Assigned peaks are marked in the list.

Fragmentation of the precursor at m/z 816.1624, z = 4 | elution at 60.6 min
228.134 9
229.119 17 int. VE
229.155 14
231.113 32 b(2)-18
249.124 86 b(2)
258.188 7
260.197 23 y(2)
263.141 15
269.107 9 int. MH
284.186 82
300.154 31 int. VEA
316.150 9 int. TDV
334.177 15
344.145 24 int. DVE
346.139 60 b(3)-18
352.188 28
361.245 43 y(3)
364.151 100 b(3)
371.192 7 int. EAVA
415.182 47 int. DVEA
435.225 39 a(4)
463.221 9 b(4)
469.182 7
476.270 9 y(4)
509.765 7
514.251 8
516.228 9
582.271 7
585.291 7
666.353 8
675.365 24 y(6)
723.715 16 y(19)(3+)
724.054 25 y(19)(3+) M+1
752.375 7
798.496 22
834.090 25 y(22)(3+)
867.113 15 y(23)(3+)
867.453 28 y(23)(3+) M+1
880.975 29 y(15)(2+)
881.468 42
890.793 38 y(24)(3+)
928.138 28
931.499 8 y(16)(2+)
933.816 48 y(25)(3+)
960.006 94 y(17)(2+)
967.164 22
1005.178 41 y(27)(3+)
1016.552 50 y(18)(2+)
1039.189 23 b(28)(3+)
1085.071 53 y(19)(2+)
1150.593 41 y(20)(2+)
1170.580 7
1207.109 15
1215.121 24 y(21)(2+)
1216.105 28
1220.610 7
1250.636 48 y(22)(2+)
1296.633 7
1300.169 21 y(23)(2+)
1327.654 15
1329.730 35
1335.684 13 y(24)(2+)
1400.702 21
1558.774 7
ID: FTDVEAVAEMHLGTPLVRPFNFDQADTLK, confident, 99%
Modified residues: none | Error: +0.9 ppm | Share of listed intensity explained: 71% | Cleavages seen: 18 of 28 | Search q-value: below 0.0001 | Protein match: OmpA domain protein (MXAN_2090, Q1DAK4) | Location: 251-279 | Precursor neutral mass: 3260.620 Da

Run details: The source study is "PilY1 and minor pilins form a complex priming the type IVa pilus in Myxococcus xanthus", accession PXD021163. Species sampled: Myxococcus xanthus DK 1622. The sample: strain: DK1622 derivative. Cleaved with trypsin. Instrument = Q Exactive.